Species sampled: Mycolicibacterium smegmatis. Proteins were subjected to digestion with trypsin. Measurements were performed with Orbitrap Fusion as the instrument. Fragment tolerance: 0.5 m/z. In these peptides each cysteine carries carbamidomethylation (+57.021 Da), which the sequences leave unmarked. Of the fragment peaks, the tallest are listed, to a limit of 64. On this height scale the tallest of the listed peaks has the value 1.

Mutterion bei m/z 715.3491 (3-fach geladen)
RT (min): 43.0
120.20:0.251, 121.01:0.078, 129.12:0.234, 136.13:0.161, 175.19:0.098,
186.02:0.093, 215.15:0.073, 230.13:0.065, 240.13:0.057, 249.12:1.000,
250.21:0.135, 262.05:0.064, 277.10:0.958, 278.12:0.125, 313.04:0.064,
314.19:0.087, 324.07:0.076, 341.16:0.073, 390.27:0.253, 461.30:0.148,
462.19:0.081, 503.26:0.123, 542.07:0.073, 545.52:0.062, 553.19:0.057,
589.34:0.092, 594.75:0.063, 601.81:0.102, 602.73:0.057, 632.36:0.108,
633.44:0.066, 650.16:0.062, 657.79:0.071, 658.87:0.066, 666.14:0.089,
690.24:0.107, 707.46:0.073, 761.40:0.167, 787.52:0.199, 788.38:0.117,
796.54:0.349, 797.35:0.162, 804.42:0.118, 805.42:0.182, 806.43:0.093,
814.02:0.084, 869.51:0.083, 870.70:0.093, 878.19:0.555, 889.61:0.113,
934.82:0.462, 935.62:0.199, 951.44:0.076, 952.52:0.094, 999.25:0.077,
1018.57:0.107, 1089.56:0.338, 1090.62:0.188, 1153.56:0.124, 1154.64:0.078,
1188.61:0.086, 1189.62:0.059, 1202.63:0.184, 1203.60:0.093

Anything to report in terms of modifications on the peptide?
No, there is none to report.

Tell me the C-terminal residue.
Lysine, written K.

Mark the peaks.
y4: 503.26
y5: 632.36
y6: 761.40
y7: 889.61
y8: 1018.57
y9: 1089.56
y9++: 545.52
y10: 1202.63
y10++: 601.81
y11++: 666.14
y13++: 796.54
y14++: 878.19
y15++: 934.82
b2: 277.10
b3: 390.27
b4: 553.19
y1-H2O: 129.12
y12-H2O++: 707.46
y13-H2O++: 787.52
a2: 249.12
imm Y: 136.13
y9 M+1: 1090.62
y10 M+1: 1203.60

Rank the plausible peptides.
FELYCTQIAEKEEAERK, probability 99%

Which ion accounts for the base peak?
Peak m/z 249.12 -> a2: the first 2 residues (FE), charge 1+, minus CO.

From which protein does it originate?
Fatty acid synthase (MSMEI_4637, I7GCU8), residues 258 to 274.